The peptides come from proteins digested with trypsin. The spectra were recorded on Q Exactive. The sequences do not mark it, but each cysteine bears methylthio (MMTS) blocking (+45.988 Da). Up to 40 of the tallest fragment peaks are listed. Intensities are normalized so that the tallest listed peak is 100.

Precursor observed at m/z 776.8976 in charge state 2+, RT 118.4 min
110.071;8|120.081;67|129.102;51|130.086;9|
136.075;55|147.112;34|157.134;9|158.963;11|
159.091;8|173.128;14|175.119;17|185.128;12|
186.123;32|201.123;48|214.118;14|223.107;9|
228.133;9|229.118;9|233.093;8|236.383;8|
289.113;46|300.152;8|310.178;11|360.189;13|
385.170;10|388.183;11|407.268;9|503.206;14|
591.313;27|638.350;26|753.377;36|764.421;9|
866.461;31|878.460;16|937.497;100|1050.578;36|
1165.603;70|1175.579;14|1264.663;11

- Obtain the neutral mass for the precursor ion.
  Using (m/z − 1.00728) × 2, the mass is 1551.781 Da.

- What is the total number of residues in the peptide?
  Residue count: 15.

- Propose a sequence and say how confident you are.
  1. SSNVDIAIDSTGVFK | 0.99

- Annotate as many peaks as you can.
  937.497: y9 | 1165.603: y11 | 120.081: imm(F) | 129.102: y1-H2O | 201.123: DI-CO internal | 289.113: b3 | 1050.578: y10 | 753.377: y7 | 147.112: y1 | 186.123: NV-CO internal | 866.461: y8 | 638.350: y6 | 503.206: b5 | 214.118: NV internal | 360.189: a4 | 185.128: IA internal | 388.183: b4 | 1264.663: y12 | 130.086: y1-NH3 | 157.134: IA-CO internal | 229.118: DI internal | 300.152: DIA internal